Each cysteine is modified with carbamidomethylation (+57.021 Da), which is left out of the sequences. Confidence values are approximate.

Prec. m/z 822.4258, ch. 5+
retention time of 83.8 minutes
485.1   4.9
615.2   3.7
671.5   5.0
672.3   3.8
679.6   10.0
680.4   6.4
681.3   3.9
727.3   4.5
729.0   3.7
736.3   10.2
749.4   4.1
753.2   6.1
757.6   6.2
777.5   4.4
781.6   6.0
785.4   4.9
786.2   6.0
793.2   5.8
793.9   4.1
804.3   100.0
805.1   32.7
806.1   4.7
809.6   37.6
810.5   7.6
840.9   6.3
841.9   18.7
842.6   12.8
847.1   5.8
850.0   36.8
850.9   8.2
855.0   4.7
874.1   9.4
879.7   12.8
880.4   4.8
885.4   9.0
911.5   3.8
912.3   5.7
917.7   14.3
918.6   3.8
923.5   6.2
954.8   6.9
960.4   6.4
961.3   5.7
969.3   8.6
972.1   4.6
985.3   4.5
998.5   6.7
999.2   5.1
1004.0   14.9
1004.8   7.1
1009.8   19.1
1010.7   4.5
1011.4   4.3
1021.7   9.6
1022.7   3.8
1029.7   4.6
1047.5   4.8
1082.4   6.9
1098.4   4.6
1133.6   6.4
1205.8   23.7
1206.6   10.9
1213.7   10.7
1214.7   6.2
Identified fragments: 1021.7 [y17^2], 1205.8 [y21^2], 804.3 [y21^3], 841.9 [y22^3 +L], 917.7 [y24^3 +LN], 786.2 [b7], 985.3 [b9 +QA], 1098.4 [b10 +I], 679.6 [b12^2 +ME], 736.3 [b13^2 +L], 850.0 [b15^2 +NL]
Top hit: HLEGM(ox)SDQAIMELNLPTGIPIVYELDQNLKPTKPMR
ID confidence: low, 60%
Other possibilities: HLEGMSDQAIM(ox)ELNLPTGIPIVYELDQNLKPTKPMR - very low, 25%

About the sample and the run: Proteolysis was carried out with trypsin. Fragmentation = CID. Fragments were measured at unit resolution, so match them within 0.5 m/z.